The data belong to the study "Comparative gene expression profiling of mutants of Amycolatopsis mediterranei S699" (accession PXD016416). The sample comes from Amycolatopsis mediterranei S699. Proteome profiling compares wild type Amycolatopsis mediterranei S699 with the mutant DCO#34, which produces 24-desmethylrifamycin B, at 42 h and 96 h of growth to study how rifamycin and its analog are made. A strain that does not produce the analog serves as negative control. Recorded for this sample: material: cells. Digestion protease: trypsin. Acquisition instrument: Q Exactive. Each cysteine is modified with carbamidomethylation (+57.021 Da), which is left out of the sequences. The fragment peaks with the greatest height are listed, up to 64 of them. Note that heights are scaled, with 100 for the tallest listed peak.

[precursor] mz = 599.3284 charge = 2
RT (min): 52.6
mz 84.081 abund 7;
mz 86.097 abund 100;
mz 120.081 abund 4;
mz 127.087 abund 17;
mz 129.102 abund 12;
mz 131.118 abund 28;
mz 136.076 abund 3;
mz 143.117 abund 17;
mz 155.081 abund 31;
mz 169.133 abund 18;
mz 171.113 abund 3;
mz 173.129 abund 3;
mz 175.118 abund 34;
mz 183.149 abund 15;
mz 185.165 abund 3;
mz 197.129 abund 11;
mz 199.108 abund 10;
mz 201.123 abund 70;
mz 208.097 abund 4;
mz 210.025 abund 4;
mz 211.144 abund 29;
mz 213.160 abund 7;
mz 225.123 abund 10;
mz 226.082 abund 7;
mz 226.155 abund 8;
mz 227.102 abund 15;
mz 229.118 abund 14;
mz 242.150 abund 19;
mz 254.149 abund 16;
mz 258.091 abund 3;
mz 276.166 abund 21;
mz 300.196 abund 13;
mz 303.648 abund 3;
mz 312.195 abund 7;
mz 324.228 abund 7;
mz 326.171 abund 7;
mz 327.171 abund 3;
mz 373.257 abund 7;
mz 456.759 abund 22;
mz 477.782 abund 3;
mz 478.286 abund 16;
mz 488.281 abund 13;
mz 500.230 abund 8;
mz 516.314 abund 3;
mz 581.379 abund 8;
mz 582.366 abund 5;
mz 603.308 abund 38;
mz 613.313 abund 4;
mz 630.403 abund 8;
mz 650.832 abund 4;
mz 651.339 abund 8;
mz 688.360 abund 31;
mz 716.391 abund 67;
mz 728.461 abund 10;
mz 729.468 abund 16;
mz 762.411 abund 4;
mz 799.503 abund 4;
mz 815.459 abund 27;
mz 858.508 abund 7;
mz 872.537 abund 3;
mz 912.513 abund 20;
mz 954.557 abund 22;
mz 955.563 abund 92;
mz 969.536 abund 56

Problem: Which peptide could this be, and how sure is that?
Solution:
1. DIGPVLDDVVR - 99%

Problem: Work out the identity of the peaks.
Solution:
y1: 175.118
y3: 373.257
y4: 488.281
y5: 603.308
y6: 716.391
y7: 815.459
y8: 912.513
y8 2+: 456.759
y9: 969.536
b2: 229.118
a2: 201.123
int. GP-CO: 127.087
int. IG-CO: 143.117
int. GP: 155.081
int. PV-CO: 169.133
int. IG: 171.113
int. VL-CO: 185.165
int. PV: 197.129
int. VL: 213.160
int. GPV: 254.149
immonium L/I: 86.097

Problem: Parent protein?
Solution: Ribonuclease J (rnj, A0A9R0UBD9), residues 202 to 212.

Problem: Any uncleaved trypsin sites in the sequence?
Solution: Missed sites: 0.

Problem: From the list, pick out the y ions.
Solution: y1, y3, y4, y5, y6, y7, y8 and y9.